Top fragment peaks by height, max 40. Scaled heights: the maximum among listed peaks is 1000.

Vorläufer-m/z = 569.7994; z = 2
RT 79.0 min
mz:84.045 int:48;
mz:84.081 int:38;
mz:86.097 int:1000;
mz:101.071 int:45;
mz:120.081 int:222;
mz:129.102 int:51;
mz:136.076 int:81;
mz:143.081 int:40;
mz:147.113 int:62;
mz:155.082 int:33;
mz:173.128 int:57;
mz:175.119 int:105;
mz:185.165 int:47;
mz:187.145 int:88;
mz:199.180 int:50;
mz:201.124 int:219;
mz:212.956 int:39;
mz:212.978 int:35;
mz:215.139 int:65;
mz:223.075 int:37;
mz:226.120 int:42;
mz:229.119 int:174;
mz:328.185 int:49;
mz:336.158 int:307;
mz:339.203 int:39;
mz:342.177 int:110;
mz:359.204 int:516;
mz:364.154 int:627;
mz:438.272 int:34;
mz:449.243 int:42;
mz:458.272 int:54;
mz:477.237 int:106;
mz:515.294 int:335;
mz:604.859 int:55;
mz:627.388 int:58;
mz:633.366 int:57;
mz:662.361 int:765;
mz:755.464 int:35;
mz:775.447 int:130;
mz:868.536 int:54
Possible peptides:
  C(triox)VLIFGVPSR (likely, 80%)
Peaks accounted for: imm. L/I (86.097), y6 (662.361), b3 (364.154), y3 (359.204), y5 (515.294), a3 (336.158), imm. F (120.081), y7 (775.447), y3-NH3 (342.177), b4 (477.237), y1 (175.119), y4 (458.272), a4 (449.243), a2 (223.075)

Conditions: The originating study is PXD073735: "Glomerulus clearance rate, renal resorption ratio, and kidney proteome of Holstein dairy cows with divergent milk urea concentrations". Sampled organism(s): Bos taurus. Recorded for this sample: strain: German Holstein; material: kidney cortex and medulla; medium: total mixed ration, 15% crude protein. Digestion protease: trypsin. Run on Q Exactive HF.